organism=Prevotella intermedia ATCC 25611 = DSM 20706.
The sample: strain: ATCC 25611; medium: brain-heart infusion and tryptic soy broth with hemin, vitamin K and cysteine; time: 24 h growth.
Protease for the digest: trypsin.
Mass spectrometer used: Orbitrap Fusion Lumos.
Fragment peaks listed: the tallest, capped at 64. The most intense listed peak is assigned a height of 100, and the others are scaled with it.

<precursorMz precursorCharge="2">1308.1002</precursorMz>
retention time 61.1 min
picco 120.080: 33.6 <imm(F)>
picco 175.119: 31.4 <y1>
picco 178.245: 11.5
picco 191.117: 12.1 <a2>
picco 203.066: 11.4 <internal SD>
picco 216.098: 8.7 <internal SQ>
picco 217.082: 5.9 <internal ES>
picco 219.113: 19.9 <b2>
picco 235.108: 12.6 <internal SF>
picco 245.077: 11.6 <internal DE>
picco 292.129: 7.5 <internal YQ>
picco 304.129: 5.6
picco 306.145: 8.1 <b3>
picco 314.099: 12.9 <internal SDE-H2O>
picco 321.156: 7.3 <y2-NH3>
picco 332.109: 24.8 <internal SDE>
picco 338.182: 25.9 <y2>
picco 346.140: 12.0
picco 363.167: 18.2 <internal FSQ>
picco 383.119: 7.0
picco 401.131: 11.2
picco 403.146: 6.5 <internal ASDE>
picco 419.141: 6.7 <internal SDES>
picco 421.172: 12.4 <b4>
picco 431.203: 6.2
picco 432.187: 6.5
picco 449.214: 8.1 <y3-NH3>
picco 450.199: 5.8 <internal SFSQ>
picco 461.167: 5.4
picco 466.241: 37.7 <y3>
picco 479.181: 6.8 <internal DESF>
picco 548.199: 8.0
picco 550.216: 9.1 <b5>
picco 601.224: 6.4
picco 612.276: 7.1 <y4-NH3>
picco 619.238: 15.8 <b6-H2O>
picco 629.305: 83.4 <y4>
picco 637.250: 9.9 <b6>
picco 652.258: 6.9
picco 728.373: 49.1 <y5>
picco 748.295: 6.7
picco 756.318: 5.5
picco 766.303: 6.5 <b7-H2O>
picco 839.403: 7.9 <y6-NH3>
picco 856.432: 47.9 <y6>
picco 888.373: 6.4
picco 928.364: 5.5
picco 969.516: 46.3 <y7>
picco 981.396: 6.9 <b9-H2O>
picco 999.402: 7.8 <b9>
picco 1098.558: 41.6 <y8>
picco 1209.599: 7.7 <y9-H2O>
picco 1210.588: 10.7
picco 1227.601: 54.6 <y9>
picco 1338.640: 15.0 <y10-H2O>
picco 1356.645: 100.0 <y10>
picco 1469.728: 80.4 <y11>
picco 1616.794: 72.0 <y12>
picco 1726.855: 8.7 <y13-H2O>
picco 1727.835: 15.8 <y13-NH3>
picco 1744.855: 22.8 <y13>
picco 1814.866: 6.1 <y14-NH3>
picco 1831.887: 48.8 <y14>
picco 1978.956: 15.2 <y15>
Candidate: FASDESFSQFIEEELQVYQYR [99%]
Mods: none
Formula: C119H167N27O40
Precursor mass error: -0.2 ppm
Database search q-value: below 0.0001
Stretches of unproven order: F1-A2